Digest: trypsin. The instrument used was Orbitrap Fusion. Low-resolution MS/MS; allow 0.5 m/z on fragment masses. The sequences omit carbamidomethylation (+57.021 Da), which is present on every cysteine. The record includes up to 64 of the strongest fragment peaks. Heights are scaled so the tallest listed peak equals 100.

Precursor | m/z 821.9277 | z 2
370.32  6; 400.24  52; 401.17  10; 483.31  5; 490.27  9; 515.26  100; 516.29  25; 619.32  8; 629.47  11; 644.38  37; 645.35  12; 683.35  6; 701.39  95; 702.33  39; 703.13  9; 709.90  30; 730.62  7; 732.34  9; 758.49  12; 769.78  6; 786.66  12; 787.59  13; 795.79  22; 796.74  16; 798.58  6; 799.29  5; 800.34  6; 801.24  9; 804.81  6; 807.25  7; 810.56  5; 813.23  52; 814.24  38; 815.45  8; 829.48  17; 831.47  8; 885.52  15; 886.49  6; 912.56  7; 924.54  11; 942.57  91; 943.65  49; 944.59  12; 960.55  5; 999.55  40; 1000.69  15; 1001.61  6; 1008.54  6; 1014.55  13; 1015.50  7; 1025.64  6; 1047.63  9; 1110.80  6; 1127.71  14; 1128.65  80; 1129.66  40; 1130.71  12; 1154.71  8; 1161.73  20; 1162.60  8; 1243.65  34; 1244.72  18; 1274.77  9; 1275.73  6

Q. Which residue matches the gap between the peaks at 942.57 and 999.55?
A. The difference is 56.98, which corresponds to glycine (G), residue mass 57.02.

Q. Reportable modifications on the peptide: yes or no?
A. No, there is none to report.

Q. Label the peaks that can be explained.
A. 400.24 -> y3, 401.17 -> y3+i, 515.26 -> y4, 516.29 -> b5, 629.47 -> b6, 644.38 -> y5, 645.35 -> y5+i, 683.35 -> y6-H2O, 701.39 -> y6, 702.33 -> y6+i, 758.49 -> b7, 786.66 -> y14^2, 813.23 -> parent-H2O^2, 829.48 -> b8, 885.52 -> y8, 886.49 -> y8+i, 924.54 -> b9-H2O, 942.57 -> b9, 943.65 -> b9+i, 999.55 -> b10, 1000.69 -> b10+i, 1014.55 -> y9, 1015.50 -> y9+i, 1127.71 -> y10, 1128.65 -> b11, 1129.66 -> b11+i, 1243.65 -> b12, 1244.72 -> b12+i

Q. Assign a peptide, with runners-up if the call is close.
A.
1. AVTMLIEAIGEDPQR, probability 99%

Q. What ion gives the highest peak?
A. The peak at m/z 515.26 is the ion y4, which here means the last 4 residues (DPQR), charge 1+.

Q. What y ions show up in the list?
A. y3, y4, y5, y6, y8, y9, y10 and y14.

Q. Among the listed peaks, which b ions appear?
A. b5, b6, b7, b8, b9, b10, b11 and b12.

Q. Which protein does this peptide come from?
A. GTP cyclohydrolase 1 (folE, A0AAC9QUA1), residues 9 to 23.